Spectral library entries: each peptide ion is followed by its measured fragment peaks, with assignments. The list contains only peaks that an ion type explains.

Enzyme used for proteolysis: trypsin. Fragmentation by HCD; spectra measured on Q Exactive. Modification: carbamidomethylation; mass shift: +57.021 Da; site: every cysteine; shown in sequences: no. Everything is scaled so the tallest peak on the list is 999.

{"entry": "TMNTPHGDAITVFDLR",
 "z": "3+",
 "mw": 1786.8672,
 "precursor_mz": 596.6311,
 "peak_list": [[201.124,60,"int(TV)"],[205.101,285,"a2"],[207.125,37,"int(PH-28)"],[233.096,67,"b2"],[235.120,115,"int(PH)"],[271.178,69,"y2-17"],[288.204,999,"y2"],[403.232,26,"y3"],[478.206,59,"int(PHGDA)"],[533.276,23,"y4-17"],[550.298,169,"y4"],[649.371,125,"y5"],[750.413,264,"y6"],[854.349,66,"b8"],[897.390,24,"a9"],[907.377,26,"b9-18"],[925.382,74,"b9"],[934.537,104,"y8"],[1049.558,32,"y9"],[1106.587,203,"y10"],[1243.634,59,"y11"],[1340.688,32,"y12"]]}
Confidence: firm, 99%

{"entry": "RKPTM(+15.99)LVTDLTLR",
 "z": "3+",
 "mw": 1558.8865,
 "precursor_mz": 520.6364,
 "peak_list": [[271.177,84,"y2-17"],[288.203,152,"y2"],[389.252,152,"y3"],[502.335,810,"y4"],[566.338,96,"b5-64"],[617.358,268,"y5"],[718.415,999,"y6"],[817.473,242,"y7"]]}
Confidence: firm, 99%